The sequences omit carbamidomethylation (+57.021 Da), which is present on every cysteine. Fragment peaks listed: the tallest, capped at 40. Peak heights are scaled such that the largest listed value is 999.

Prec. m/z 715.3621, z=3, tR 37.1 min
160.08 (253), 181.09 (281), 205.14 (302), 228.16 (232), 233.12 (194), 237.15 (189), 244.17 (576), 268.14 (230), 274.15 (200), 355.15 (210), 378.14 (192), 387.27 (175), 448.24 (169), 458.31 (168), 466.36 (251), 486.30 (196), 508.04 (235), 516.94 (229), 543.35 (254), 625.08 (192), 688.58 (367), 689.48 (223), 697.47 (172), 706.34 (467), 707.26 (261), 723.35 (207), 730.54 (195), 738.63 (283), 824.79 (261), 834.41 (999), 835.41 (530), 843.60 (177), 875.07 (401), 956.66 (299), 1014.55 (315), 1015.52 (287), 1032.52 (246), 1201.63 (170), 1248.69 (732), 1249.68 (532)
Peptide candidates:
1. MTYTGDVKPGQFFEVSLPK	90%
Modified residues: none
Elemental formula: C99H150N22O29S
Intensity explained: 43%
Bond coverage: 8 of 18
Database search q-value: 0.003
Order taken from the database: M1-T2, G5-D6, P9-E14, V15-L17, P18-K19
Explained peaks: 205.14 is a2+, 233.12 is b2+, 244.17 is y2+, 378.14 is b3-H2O+, 516.94 is b10-H2O++, 543.35 is y5+, 625.08 is y11++, 688.58 is y12++, 738.63 is y13++, 824.79 is y15++, 875.07 is y16++, 956.66 is y17++, 1032.52 is b10-H2O+, 1248.69 is y11+, 1249.68 is y11+ isotope

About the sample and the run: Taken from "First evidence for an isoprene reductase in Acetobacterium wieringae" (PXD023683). An anaerobic enrichment culture dominated by Acetobacterium wieringae (with a minor Comamonas sp.) was grown on H2/bicarbonate with or without isoprene to find proteins involved in isoprene reduction to methylbutene. Label-free comparative metaproteomics of replicate cultures from both conditions was combined with metagenome-assembled genomes. Sample conditions: organism: enrichment culture (Acetobacterium wieringae and Comamonas sp.); material: cells; medium: H2/bicarbonate minimal medium; treatment: isoprene; time: 10 days. The protease used was trypsin. The fragmentation method was HCD, and the measurements were made on Orbitrap Fusion Lumos. Low-resolution MS/MS; allow 0.5 m/z on fragment masses.